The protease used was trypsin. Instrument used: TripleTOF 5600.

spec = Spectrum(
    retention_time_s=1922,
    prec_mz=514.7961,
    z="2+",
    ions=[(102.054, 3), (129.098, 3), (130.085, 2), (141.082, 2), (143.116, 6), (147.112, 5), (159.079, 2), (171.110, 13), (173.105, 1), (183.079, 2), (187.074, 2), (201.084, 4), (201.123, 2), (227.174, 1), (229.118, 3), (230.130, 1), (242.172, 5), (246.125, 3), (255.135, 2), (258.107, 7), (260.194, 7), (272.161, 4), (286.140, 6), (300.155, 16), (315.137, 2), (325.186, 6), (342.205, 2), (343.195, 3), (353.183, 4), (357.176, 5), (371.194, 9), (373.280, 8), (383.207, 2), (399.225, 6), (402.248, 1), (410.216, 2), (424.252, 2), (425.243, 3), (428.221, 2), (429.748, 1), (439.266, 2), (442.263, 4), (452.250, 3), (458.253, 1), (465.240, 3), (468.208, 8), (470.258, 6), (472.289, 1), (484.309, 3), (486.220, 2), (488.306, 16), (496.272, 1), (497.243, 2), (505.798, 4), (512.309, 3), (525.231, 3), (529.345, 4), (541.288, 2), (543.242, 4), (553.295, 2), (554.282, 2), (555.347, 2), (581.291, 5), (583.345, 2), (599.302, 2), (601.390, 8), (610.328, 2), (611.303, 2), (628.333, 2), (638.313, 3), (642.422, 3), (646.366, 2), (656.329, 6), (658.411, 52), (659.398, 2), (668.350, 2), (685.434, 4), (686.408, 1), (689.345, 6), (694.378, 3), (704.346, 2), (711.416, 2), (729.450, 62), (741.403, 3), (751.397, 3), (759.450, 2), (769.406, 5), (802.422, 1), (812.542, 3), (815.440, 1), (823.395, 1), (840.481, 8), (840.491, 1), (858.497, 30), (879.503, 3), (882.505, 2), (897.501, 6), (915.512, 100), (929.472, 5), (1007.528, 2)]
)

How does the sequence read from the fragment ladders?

The precursor at m/z 514.7961 with charge 2+ has a neutral mass of 1027.578 Da.

y series, C-terminal end first, starting from the mass of water plus a proton (19.018):
y1 147.112: +128.094 = K
y2 260.194: +113.082 = L/I
y3 373.280: +113.086 = L/I
y4 488.306: +115.026 = D
y5 601.390: +113.084 = L/I
y6 658.411: +57.021 = G
y7 729.450: +71.039 = A
y8 858.497: +129.047 = E
y9 915.512: +57.015 = G
From: last y ion; to: whole peptide (MH+); difference: 113.07 = L/I

b series, N-terminal end first, starting from the mass of a proton (1.007):
b2 171.110: +170.103 = a gap consistent with A + V, or G + L/I
b3 300.155: +129.045 = E
b4 371.194: +71.039 = A
b5 428.221: +57.027 = G
b6 541.288: +113.067 = L/I
b7 656.329: +115.041 = D
b8 769.406: +113.077 = L/I
b9 882.505: +113.099 = L/I
Step from the last b ion to MH+ less water: 128.07 = K

With a calculated mass of 1027.591 Da, LGEAGLDLLK is the matched peptide. The steps do not tell L from I, so the letters chosen there are not shown by the ladders.

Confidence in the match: 99%
Fragment matches: 102.054 E immonium, 130.085 y(1)-NH3, 143.116 a(2), 147.112 y(1), 171.110 b(2), 201.123 int LD-CO, 227.174 int LL, 229.118 int LD, 258.107 int GEA, 260.194 y(2), 272.161 a(3), 286.140 int GLD, 300.155 b(3), 343.195 a(4), 353.183 b(4)-H2O, 357.176 int AGLD, 371.194 b(4), 373.280 y(3), 399.225 int GLDL, 428.221 b(5), 429.748 y(8)²⁺, 458.253 y(9)²⁺, 488.306 y(4), 505.798 precursor-H2O²⁺, 541.288 b(6), 601.390 y(5), 628.333 a(7), 638.313 b(7)-H2O, 656.329 b(7), 658.411 y(6), 729.450 y(7), 751.397 b(8)-H2O, 769.406 b(8), 840.481 y(8)-H2O, 858.497 y(8), 882.505 b(9), 897.501 y(9)-H2O, 915.512 y(9)